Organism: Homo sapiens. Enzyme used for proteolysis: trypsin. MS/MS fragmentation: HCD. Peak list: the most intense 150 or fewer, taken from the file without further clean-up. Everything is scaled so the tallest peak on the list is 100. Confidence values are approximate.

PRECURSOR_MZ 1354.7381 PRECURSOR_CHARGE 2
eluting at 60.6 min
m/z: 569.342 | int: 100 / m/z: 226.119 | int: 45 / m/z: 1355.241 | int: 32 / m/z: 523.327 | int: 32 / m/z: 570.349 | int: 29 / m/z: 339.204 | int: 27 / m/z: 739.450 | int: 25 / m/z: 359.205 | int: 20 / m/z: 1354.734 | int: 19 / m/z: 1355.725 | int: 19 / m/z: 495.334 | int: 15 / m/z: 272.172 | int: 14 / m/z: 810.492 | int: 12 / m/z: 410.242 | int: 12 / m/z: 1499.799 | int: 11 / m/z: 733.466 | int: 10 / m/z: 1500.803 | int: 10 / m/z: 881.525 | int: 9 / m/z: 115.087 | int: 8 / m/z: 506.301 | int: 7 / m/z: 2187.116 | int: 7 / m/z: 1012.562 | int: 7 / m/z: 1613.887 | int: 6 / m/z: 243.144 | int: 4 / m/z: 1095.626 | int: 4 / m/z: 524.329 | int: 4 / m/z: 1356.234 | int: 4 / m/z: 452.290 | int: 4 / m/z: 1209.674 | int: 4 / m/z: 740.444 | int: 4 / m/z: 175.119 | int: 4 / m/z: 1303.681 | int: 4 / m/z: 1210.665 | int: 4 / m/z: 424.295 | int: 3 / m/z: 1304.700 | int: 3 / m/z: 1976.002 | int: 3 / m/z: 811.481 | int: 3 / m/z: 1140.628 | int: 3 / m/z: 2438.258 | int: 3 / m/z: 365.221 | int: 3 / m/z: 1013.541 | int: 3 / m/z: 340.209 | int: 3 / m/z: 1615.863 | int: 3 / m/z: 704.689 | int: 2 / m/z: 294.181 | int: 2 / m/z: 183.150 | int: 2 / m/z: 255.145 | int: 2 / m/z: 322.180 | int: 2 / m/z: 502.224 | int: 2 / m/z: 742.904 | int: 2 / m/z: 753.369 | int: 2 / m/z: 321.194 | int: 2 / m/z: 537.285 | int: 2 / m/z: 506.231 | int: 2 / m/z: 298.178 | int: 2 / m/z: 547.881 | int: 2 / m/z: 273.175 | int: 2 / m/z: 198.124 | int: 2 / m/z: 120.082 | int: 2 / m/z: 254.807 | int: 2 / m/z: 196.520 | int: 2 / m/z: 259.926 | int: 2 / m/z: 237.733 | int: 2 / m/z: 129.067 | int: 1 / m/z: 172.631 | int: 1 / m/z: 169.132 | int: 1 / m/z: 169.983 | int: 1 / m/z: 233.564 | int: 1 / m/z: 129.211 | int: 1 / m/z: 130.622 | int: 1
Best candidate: PQLLAPLSFQNPVYQMAAGLPLSPR, probability 99%
Elemental formula: C125H198N32O33S
Monoisotopic mass: 2707.4520 Da
Error: +3.6 ppm
Share of listed intensity explained: 80%
Species: Homo sapiens
Measured neutral mass: 2707.462 Da
Residues the ladder does not order: P1-Q2, P6-L7, S8-Q10, P12-V13, G19-L20, P21-L22
Explained peaks:
| m/z | ion |
|---|---|
| 120.08 | imm F |
| 129.07 | int AG |
| 175.12 | y1 |
| 198.12 | a2 |
| 226.12 | b2 |
| 255.15 | y2-NH3 |
| 272.17 | y2 |
| 273.18 | y2 isotope |
| 298.18 | int PLS |
| 321.19 | b3-H2O |
| 322.18 | b3-NH3 |
| 339.20 | b3 |
| 340.21 | b3 isotope |
| 359.21 | y3 |
| 424.30 | a4 |
| 452.29 | b4 |
| 495.33 | a5 |
| 506.30 | b5-NH3 |
| 523.33 | b5 |
| 524.33 | b5 isotope |
| 569.34 | y5 |
| 570.35 | y5 isotope |
| 733.47 | b7 |
| 739.45 | y7 |
| 810.49 | y8 |
| 881.53 | y9 |
| 1012.56 | y10 |
| 1095.63 | b10 |
| 1140.63 | y11 |
| 1209.67 | b11 |
| 1303.68 | y12 |
| 1354.73 | p^2 |
| 1355.24 | p^2 isotope |
| 1499.80 | y14 |
| 1500.80 | y14 isotope |
| 1976.00 | y18 |